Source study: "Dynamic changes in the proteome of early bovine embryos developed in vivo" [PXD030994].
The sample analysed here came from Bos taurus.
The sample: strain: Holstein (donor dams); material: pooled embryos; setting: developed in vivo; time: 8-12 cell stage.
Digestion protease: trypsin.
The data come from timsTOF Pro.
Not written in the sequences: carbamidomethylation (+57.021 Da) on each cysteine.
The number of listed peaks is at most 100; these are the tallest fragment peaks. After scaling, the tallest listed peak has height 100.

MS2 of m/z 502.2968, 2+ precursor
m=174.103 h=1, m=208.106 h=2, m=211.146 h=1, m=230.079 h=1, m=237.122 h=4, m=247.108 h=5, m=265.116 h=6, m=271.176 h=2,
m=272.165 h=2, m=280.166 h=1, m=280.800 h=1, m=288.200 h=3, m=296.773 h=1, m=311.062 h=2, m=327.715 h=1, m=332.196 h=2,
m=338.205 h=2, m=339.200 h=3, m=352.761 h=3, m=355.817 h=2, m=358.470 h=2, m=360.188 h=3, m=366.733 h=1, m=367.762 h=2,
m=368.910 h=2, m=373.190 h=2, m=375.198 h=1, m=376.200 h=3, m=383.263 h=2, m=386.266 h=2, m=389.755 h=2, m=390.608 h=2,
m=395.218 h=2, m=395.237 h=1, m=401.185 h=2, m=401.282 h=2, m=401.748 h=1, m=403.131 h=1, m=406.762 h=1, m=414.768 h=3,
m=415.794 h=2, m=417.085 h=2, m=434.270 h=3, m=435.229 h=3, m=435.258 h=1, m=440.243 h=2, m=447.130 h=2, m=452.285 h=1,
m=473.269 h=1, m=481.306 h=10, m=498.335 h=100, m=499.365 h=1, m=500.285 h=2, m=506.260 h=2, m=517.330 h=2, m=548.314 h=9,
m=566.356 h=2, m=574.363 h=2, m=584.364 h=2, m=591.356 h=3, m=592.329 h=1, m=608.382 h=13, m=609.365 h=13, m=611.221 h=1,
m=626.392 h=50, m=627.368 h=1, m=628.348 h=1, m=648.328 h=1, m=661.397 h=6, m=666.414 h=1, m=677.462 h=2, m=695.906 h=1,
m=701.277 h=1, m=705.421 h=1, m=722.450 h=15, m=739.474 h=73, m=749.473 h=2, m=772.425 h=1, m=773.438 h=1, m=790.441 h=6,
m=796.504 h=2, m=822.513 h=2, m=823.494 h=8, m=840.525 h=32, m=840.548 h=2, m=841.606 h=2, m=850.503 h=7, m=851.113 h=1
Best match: YTLQPLLR [99%]
Modified residues: none; Calculated mass: 1002.5862 Da; Intensity explained: 70%
Fragment matches: {"237.12": "a2", "247.11": "b2-18", "265.12": "b2", "271.18": "y2-17", "288.20": "y2", "339.20": "int LQP", "360.19": "b3-18", "401.28": "y3", "440.24": "int TLQP", "452.29": "int LQPL", "481.31": "y4-17", "498.34": "y4", "506.26": "b4", "609.37": "y5-17", "626.39": "y5", "722.45": "y6-17", "739.47": "y6", "822.51": "y7-18", "823.49": "y7-17", "840.53": "y7"}